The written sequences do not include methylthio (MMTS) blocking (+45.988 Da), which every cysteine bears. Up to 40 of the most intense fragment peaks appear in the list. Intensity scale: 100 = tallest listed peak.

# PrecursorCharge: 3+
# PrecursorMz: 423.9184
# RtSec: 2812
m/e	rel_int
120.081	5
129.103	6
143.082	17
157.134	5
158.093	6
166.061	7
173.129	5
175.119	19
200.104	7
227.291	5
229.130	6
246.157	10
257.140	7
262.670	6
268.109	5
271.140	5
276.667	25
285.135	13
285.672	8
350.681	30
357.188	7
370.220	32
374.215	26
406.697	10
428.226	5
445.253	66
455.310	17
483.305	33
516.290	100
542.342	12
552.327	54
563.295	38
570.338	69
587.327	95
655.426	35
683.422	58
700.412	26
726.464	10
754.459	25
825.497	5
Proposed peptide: RVNLSLAAAQAR
Conf.: near certain
PTMs: none; Molecular formula: C53H96N20O16; Precursor error: +1.6 ppm; Share of listed intensity explained: 85%; Bond coverage: 9 of 11; Precursor neutral mass: 1268.733 Da; Stretches of unproven order: R1-N3
Peaks accounted for:
- b2-NH3²⁺, 120.081
- AA internal, 143.082
- y1-NH3, 158.093
- y1, 175.119
- AQ internal, 200.104
- y2-NH3, 229.130
- y2, 246.157
- AAQ internal, 271.140
- b5-H2O²⁺, 276.667
- b5²⁺, 285.672
- y3-NH3, 357.188
- b3, 370.220
- y3, 374.215
- y4-NH3, 428.226
- y4, 445.253
- a4, 455.310
- b4, 483.305
- y5, 516.290
- a5, 542.342
- b5-H2O, 552.327
- b5, 570.338
- y6, 587.327
- a6, 655.426
- b6, 683.422
- y7, 700.412
- a7, 726.464
- b7, 754.459
- b8, 825.497

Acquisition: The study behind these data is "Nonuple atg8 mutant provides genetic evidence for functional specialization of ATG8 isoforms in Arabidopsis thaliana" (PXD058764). The material is from Arabidopsis thaliana. The sample: strain: Col-0; material: seedlings, 7-day-old; extract: streptavidin pull-down of biotinylated proteins, on-bead trypsin digest. Cleaved with trypsin. Measured on Orbitrap Exploris 480 (HCD).